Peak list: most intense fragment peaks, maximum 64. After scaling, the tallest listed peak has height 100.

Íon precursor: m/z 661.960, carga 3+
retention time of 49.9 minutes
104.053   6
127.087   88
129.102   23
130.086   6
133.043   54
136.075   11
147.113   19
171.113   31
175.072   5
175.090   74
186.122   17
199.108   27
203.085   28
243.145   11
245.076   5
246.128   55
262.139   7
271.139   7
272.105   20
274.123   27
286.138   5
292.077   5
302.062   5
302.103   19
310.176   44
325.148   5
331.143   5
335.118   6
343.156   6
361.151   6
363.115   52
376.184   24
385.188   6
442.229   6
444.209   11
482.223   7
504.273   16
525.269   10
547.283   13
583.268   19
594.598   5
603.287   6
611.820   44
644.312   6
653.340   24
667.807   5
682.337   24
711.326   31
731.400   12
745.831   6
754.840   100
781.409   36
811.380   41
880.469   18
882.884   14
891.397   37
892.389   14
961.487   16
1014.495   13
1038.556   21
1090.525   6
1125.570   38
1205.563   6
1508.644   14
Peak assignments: y1 +K 147.11; y2 +D 262.14; y3 +N 376.18; y4 +K 504.27; y6 +NL 731.40; y8 +TE 961.49; y9 +E 1090.53; y10 +D 1205.56; y10++ 603.29; y11++ +E 667.81; y12++ +S 711.33; y13++ +S 754.84; y14++ +L 811.38; y15++ +C(cam) 891.40; y15+++ 594.60; b2 +AM 203.09; b3 +C(cam) 363.12; y1-H2O 129.10; y1-NH3 130.09; y13-H2O++ 745.83; y15-NH3++ 882.88; a2 175.09; a3 335.12; internal SS 175.07; internal KN 243.15; internal ED 245.08; internal C(cam)L-CO 246.13; internal C(cam)L 274.12; internal MC(cam) 292.08; internal C(cam)LS 361.15; M immonium 104.05; C(cam) immonium 133.04
Top candidate: AMC(cam)LSSEDETENLKNDK [99%]
Elemental formula: C78H130N22O34S2 | Calculated monoisotopic mass: 1982.8561 Da | Bond coverage: 13 of 16 | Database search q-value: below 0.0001 | Species: Liquorilactobacillus hordei | Neutral mass: 1982.858 Da

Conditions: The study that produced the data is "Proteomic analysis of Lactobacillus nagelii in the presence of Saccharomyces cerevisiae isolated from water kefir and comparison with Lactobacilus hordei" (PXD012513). Cultures TCA-precipitated, acetone washed, urea lysis with glass-bead disruption, DTT reduction, chloroacetamide alkylation, trypsin digestion, C18 desalting; nanoLC C18 120 min gradient on Q Exactive HF, data-dependent HCD, label-free. Sample details: organism: Liquorilactobacillus hordei; strain: TMW 1.1822; material: whole culture cells; treatment: none (single culture); time: 10 hour; medium: water kefir medium. The sample was digested using trypsin. MS2 spectra: HCD, acquired on Q Exactive HF.